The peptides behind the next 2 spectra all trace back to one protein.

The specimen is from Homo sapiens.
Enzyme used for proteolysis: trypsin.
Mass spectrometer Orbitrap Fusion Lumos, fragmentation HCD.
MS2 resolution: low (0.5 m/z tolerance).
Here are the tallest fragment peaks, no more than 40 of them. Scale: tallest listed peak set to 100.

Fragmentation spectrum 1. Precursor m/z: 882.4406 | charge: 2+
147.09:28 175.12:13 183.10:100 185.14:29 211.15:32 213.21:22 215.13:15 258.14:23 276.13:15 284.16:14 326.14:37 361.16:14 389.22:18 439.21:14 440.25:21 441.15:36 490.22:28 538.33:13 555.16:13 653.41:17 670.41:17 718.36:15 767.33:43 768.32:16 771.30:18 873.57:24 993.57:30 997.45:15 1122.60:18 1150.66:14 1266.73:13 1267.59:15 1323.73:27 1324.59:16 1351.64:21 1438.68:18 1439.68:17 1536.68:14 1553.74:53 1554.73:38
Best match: PLDDGGSEIINYTLEK - firm, 99%
Assignments: y1 = 147.09 | y2 = 276.13 | y3 = 389.22 | y4 = 490.22 | y5 = 653.41 | y6 = 767.33 | y8 = 993.57 | y9 = 1122.60 | y11 = 1266.73 | y12 = 1323.73 | y13 = 1438.68 | y14 = 1553.74 | b2 = 211.15 | b3 = 326.14 | b4 = 441.15 | b6 = 555.16 | b8 = 771.30 | b10 = 997.45 | y2-H2O = 258.14 | y14-NH3 = 1536.68 | a2 = 183.10 | prec-H2O 2+ = 873.57 | y6 isotope = 768.32 | y12 isotope = 1324.59 | y13 isotope = 1439.68 | y14 isotope = 1554.73

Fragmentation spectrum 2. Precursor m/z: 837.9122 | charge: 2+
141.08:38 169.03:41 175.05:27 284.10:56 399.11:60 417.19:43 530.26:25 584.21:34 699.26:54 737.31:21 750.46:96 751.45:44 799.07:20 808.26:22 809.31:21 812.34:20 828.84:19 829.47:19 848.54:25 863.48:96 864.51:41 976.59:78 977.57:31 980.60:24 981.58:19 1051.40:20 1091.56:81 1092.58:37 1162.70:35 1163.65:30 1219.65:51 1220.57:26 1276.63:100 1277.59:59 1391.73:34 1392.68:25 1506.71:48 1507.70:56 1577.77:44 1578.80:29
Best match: PADDGGADILGYILER - good, 90%
Assignments: y1 = 175.05 | y3 = 417.19 | y4 = 530.26 | y6 = 750.46 | y7 = 863.48 | y8 = 976.59 | y9 = 1091.56 | y10 = 1162.70 | y11 = 1219.65 | y12 = 1276.63 | y13 = 1391.73 | y14 = 1506.71 | y15 = 1577.77 | b2 = 169.03 | b3 = 284.10 | b4 = 399.11 | b7 = 584.21 | b8 = 699.26 | b9 = 812.34 | a2 = 141.08 | prec-H2O 2+ = 828.84 | y6 isotope = 751.45 | y7 isotope = 864.51 | y8 isotope = 977.57 | y9 isotope = 1092.58 | y10 isotope = 1163.65 | y11 isotope = 1220.57 | y12 isotope = 1277.59 | y13 isotope = 1392.68 | y14 isotope = 1507.70 | y15 isotope = 1578.80

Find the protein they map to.
Titin (TTN, Q8WZ42).